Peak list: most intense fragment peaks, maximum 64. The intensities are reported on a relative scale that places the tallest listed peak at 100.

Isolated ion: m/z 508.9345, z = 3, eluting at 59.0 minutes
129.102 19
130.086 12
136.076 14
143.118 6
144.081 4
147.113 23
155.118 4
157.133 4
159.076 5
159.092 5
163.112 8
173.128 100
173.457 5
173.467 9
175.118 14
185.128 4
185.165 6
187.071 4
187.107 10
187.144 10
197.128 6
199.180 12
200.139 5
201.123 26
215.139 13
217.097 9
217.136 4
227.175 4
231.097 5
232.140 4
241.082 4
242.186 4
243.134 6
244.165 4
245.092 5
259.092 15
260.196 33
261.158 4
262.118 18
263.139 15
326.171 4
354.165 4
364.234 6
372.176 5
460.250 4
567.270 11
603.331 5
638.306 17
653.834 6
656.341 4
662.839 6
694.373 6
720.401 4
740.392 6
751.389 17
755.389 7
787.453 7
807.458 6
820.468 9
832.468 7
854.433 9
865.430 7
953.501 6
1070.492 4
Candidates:
1) SLEEIVNHVEDLK [0.99]
Modifications: none
Molecular formula: C66H109N17O24
Precursor mass error: -1.0 ppm
Intensity explained: 42%
Cleavages seen: 7 of 12
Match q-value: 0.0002
Order not shown by the fragments: S1-L2, E3-I5, V9-D11
Peak identities: {"y1": 147.113, "y2": 260.196, "y5": 603.331, "y6": 740.392, "y7": 854.433, "y8": 953.501, "y11++": 662.839, "b2": 201.123, "y1-H2O": 129.102, "y1-NH3": 130.086, "y2-H2O": 242.186, "y11-H2O++": 653.834, "a2": 173.128, "int. LEE-H2O": 354.165, "int. LEE": 372.176}

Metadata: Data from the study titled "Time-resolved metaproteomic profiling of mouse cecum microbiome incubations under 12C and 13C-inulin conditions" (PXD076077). The peptides come from proteins digested with trypsin. These are HCD spectra acquired on Orbitrap Fusion.